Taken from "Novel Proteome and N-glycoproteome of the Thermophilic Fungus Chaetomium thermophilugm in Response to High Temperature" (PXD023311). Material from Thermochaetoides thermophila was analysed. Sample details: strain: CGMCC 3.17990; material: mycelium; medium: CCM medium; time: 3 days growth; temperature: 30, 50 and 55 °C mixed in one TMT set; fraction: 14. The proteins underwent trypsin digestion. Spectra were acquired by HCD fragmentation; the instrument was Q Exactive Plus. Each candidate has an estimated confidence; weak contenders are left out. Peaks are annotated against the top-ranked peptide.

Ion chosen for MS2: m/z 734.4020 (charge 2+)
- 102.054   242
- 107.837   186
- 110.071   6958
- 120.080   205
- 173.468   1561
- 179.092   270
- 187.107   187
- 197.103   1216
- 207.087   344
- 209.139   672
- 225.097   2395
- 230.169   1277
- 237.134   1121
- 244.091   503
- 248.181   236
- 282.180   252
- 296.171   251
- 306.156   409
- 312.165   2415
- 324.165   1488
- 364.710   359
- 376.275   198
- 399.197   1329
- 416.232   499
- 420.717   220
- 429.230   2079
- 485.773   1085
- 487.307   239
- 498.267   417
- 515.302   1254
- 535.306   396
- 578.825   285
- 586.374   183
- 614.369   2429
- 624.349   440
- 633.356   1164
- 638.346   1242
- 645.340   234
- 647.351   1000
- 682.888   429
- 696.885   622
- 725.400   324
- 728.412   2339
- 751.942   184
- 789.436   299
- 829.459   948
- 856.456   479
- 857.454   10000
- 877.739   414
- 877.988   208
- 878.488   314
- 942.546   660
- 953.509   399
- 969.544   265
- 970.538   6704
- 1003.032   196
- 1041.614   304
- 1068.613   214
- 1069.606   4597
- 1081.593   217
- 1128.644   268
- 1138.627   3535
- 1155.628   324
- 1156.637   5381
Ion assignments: 312.165 y3; 399.197 y4; 498.267 y5; 953.509 y9; 416.232 b2; 515.302 b3; 614.369 b4; 728.412 b5; 857.454 b6; 970.538 b7; 1069.606 b8; 1156.637 b9; 647.351 b10++; 696.885 b11++; 1138.627 b9-H2O; 638.346 b10-H2O++; 487.307 a3; 586.374 a4; 829.459 a6; 942.546 a7; 1041.614 a8; 1128.644 a9; 725.400 precursor-H2O++; 187.107 internal-VS; 197.103 internal-SH-CO; 207.087 internal-SH-H2O; 209.139 internal-HV-CO; 225.097 internal-SH; 237.134 internal-HV; 244.091 internal-NE; 306.156 internal-VSH-H2O; 324.165 internal-VSH; 429.230 internal-EIVS; 102.054 Imm-E; 110.071 Imm-H; 230.169 cleaved tag
Leading candidate: (+229.16)-GEVVNEIVSHVG
Chance of being right: 99%
Modifications: a TMT 6/10/11-plex tag on the N-terminus
Elemental formula: C61[13C]4H107N16[15N]O21
Theoretical neutral mass: 1466.7932 Da
Precursor mass error: -2.6 ppm
Share of listed intensity explained: 86%
Bond coverage: 10 of 11
From protein: Adenylyl cyclase-associated protein (CTHT_0034130, G0S645)
Position in protein: 529-540
Order taken from the database: G1-E2